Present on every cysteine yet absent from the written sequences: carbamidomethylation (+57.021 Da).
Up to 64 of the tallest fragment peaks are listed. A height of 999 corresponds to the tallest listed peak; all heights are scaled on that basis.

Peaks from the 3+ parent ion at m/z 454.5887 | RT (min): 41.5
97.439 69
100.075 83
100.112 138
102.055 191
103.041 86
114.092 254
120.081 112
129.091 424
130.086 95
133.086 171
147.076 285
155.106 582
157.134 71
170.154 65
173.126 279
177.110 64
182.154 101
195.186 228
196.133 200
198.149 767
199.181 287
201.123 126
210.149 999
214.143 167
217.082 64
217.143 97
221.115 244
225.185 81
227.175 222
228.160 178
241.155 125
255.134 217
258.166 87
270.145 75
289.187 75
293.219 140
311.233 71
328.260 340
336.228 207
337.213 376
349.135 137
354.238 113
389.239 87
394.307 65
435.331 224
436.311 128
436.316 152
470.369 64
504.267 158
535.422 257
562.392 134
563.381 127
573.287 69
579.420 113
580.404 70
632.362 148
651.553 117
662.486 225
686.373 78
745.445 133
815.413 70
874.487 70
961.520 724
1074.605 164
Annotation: 961.520 -> y(8), 147.076 -> a(2), 102.055 -> imm E, 1074.605 -> y(9), 504.267 -> y(4), 632.362 -> y(5), 745.445 -> y(6), 130.086 -> y(1)-NH3, 389.239 -> y(3), 270.145 -> b(3)-H2O, 874.487 -> y(7)
Candidate: SSLISEIKDLEK
Conf.: 0.99
Lower-ranked matches: nothing close
PTMs: none
Formula: C59H104N14O22
Calculated mass: 1360.7450 Da
Precursor mass error: -0.5 ppm
Explained intensity: 18%
Backbone bonds with an ion: 7 of 11
Protein: Uncharacterized protein (LOC112288657, A0A2K1JV93)

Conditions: Recorded for this sample: organism: Physcomitrella patens. Protease: trypsin. Instrument | Q Exactive.